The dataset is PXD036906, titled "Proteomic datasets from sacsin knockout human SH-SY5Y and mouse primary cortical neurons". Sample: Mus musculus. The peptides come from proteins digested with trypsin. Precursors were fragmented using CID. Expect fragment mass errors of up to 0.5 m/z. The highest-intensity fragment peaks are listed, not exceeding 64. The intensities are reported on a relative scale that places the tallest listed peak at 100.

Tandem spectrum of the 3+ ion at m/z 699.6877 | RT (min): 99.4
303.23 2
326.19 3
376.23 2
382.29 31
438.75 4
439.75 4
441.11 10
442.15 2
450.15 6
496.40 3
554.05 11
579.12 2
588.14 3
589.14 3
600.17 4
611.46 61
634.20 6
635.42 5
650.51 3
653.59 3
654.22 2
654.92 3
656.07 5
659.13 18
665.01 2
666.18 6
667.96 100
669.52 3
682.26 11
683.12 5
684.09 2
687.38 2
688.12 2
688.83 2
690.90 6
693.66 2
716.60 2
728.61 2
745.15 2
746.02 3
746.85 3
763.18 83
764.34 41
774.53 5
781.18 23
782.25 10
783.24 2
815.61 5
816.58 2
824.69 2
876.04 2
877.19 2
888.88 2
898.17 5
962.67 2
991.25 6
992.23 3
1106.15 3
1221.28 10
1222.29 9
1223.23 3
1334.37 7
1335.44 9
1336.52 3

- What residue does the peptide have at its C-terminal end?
  Arginine, written R.

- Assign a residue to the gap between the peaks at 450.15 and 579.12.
  The distance between the peaks is 128.97, which fits the residue mass of glutamate (E), 129.04.

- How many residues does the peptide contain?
  15 amino acid residues.

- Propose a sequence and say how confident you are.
  [+229.1629]-QFEFPLDDLPSEFQR
Conf.: 99%

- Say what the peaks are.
  y3: 450.15
y4: 579.12
y5: 666.18
y6: 763.18
y6^2+: 382.29
y7^2+: 438.75
b3: 634.20
b4: 781.18
b8: 1221.28
b8^2+: 611.46
b9: 1334.37
b9^2+: 667.96
y6-18: 745.15
b13-18^2+: 888.88
y9^2+ or b7^2+: 554.05
y11^2+ or b9-18^2+: 659.13
precursor-18^3+: 693.66
y6 isotope: 764.34
b4 isotope: 782.25
b8 isotope: 1222.29